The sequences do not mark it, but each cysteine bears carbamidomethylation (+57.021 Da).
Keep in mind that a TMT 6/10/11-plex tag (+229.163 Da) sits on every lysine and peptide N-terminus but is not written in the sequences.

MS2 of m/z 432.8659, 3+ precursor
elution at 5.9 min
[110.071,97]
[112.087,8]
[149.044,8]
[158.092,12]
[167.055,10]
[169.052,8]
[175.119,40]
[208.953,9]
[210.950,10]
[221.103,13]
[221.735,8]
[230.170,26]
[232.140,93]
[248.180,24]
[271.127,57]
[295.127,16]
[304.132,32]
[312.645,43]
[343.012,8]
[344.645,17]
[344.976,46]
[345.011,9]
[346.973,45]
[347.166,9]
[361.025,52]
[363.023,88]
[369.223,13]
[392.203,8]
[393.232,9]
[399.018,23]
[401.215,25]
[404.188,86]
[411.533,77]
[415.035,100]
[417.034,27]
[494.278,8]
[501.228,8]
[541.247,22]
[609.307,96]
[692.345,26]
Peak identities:
m/z 110.07: H immonium
m/z 112.09: R-NH3 immonium
m/z 158.09: y1-NH3
m/z 175.12: y1
m/z 230.17: intact tag
m/z 232.14: y2
m/z 271.13: y5++
m/z 312.65: y6-CH4SO++
m/z 344.65: y6++
m/z 347.17: y3
m/z 393.23: b1
m/z 404.19: y4
m/z 411.53: precursor-CH4SO+++
m/z 494.28: b2
m/z 541.25: y5
m/z 609.31: b3
m/z 692.35: b4-CH4SO
Proposed peptides:
- YTDM(ox)HGDGR: very strong, 99%
Mods: oxidation on M4
Share of listed intensity explained: 55%
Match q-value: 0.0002
Protein's organism: Oceanidesulfovibrio marinus
Residues whose order the peaks leave open: none

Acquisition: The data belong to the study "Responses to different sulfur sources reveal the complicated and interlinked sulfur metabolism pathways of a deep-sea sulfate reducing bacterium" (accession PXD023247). The biological source of the sample is Oceanidesulfovibrio marinus. Sample conditions: run type: fraction series; strain: CS1; material: cells. Proteins were cut into peptides with trypsin. Mass spectrometer Q Exactive Plus, fragmentation HCD.